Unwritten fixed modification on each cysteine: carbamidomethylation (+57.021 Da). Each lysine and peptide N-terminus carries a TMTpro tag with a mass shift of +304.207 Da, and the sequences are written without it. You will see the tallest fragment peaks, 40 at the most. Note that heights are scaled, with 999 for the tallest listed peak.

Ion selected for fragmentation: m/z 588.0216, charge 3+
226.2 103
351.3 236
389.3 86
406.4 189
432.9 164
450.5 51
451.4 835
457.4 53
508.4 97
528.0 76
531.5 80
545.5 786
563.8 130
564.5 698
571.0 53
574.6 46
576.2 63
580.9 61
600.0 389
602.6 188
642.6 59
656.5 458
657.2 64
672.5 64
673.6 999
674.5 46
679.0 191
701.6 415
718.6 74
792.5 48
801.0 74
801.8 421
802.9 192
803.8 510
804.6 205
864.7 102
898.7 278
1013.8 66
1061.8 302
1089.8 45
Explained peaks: y1 +K (451.4), y1²⁺ (226.2), y2 +L (564.5), y3 +H (701.6), y3²⁺ (351.3), y4 +Y (864.7), y4²⁺ (432.9), y6 +PQ (1089.8), y6²⁺ (545.5), y7²⁺ +A (580.9), y9²⁺ +PV (679.0), b1 +T (406.4), b3 +PV (602.6), b4 +A (673.6), b6 +PQ (898.7), b7 +Y (1061.8), b7²⁺ (531.5), b8²⁺ +H (600.0), b9²⁺ +L (656.5), a3 (574.6), b4 isotope (674.5)
First choice: TPVAPQYHLK, probability 99%
Mods: only the fixed ones
Cleavages seen: 7 of 9
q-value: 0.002
Protein match: NHS-like protein 1 (NHSL1, Q5SYE7)
Organism: Homo sapiens
Precursor neutral mass: 1761.043 Da

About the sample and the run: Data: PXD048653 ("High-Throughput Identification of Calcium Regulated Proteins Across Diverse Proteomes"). In terms of species, the sample is from Homo sapiens. Experimental condition: strain: HEK293T; material: cell lysate, soluble fraction after heating; treatment: thermal gradient 42-62 °C (PISA). Protease for the digest: trypsin. The spectra come from Orbitrap Eclipse, and fragmentation was by CID. Low-resolution MS/MS; allow 0.5 m/z on fragment masses.